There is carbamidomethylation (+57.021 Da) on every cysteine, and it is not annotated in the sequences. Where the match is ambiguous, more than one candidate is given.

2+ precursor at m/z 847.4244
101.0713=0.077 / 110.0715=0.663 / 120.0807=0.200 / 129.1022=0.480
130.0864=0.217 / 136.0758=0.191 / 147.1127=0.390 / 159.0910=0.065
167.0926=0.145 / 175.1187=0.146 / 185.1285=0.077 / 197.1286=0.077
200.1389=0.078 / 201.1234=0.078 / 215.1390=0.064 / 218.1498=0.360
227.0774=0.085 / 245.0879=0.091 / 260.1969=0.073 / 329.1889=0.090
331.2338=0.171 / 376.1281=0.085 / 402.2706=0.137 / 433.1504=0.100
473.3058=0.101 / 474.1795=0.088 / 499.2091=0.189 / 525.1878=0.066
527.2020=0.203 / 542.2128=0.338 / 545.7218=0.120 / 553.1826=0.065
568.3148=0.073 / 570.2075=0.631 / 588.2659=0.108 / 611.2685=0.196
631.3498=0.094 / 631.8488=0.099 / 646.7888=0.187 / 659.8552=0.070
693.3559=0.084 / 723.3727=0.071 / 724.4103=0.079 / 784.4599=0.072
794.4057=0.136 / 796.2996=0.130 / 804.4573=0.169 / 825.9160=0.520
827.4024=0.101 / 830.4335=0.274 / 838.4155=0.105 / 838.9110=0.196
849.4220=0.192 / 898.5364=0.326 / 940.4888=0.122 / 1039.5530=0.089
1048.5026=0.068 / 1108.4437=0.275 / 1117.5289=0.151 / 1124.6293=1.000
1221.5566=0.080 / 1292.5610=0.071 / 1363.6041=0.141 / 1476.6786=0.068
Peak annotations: 147.1127 is y1; 218.1498 is y2; 331.2338 is y3; 402.2706 is y4; 473.3058 is y5; 898.5364 is y10; 1124.6293 is y12; 631.3498 is y13^2; 659.8552 is y14^2; 245.0879 is b2; 376.1281 is b3; 433.1504 is b4; 570.2075 is b5; 796.2996 is b7; 1108.4437 is b11; 611.2685 is b12^2; 1292.5610 is b13; 646.7888 is b13^2; 1363.6041 is b14; 1476.6786 is b15; 129.1022 is y1-H2O; 130.0864 is y1-NH3; 200.1389 is y2-H2O; 201.1234 is y2-NH3; 784.4599 is y9-NH3; 227.0774 is b2-H2O; 553.1826 is b5-NH3; 545.7218 is b11-H2O^2; 542.2128 is a5; 838.4155 is parent-H2O^2; 838.9110 is parent-NH3^2; 185.1285 is LA internal; 110.0715 is imm H; 631.8488 is y13^2 iso1
Proposed peptides:
1. [Carbamyl]-SNMGHPEPASGLAALAK (confidence 0.99)
Mods: carbamylation on the N-terminus; Molecular formula: C71H116N22O24S; Error: +5.2 ppm; Share of listed intensity explained: 65%; Bonds covered: 11 of 16; Protein: Fatty acid synthase (FASN, P49327); Precursor neutral mass: 1692.834 Da; Residues whose order the peaks leave open: S1-N2, P6-E7, P8-G11

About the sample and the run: Taxonomy: Homo sapiens. The sample: material: cell line; strain: KURAMOCHI. The protease here was trypsin. Spectra were acquired by HCD fragmentation.